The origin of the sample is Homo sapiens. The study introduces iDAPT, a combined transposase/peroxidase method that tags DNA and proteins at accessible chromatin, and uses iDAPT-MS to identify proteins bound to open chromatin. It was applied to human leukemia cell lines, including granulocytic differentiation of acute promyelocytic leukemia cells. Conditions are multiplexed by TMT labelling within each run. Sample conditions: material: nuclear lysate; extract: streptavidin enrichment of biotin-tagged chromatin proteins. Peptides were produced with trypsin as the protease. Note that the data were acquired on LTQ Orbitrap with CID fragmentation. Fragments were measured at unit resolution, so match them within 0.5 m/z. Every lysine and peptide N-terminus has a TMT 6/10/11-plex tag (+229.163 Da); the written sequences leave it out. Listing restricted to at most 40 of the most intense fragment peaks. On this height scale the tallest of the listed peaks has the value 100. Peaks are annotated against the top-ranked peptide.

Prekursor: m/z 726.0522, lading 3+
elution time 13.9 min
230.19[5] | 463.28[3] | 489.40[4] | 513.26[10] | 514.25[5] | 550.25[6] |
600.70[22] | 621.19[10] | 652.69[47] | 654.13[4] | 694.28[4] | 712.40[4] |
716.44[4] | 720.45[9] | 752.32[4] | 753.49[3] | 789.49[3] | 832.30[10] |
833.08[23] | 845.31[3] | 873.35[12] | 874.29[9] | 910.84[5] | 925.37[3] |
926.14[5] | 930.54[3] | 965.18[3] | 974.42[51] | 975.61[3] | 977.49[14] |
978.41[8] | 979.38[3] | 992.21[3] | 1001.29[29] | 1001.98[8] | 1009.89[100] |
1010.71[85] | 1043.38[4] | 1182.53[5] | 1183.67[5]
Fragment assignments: y2 = 463.28 | y3 = 550.25 | y4 = 621.19 | y5 = 752.32 | y7 = 977.49 | y7 2+ = 489.40 | y10 2+ = 652.69 | y14 2+ = 832.30 | y16 2+ = 925.37 | b3 = 513.26 | b7 = 873.35 | b8 = 930.54 | b9 = 1043.38 | b10 2+ = 600.70 | b10-NH3 = 1182.53 | p-H2O 3+ = 720.45 | y7 iso1 = 978.41 | b10-NH3 iso1 = 1183.67
Potential peptides: {"PGESSGEGLRPQMASSK": "99%"}
PTMs: only the fixed ones; Intensity explained: 33%; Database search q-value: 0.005; Protein: Mediator of RNA polymerase II transcription subunit 1 (MED1, Q15648); Position in protein: 1413-1429; Observed mass: 2175.135 Da